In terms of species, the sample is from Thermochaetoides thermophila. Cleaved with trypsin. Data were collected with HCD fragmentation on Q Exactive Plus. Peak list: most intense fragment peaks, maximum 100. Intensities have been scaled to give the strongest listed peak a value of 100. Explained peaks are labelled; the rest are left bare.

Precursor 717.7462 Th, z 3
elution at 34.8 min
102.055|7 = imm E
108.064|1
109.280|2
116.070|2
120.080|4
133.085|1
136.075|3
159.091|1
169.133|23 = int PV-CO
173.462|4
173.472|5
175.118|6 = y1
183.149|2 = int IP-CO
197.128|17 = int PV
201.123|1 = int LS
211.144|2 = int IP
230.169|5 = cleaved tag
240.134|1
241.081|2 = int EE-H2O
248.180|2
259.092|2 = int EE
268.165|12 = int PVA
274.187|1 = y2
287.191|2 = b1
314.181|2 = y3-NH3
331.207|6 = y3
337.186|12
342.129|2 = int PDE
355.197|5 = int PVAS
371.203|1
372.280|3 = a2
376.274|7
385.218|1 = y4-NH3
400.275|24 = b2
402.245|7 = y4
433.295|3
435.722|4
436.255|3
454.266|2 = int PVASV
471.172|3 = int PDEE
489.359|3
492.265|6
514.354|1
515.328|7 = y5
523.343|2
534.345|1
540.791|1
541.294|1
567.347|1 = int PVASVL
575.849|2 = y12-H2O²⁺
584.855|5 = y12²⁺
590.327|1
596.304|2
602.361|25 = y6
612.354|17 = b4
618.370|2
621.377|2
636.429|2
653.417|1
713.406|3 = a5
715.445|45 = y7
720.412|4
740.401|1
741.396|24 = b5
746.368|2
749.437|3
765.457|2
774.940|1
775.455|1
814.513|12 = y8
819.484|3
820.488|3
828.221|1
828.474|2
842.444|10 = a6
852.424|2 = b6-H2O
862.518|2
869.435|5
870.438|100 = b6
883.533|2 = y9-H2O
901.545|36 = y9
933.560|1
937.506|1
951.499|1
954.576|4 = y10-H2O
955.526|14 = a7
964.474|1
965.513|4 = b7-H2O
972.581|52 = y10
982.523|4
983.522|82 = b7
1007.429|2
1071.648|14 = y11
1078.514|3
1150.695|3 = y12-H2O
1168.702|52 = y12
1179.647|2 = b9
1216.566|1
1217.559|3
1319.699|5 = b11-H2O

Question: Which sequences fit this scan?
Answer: [TMT6plex]-GIPDEELPVASVLSIAGVR (prob. 99%)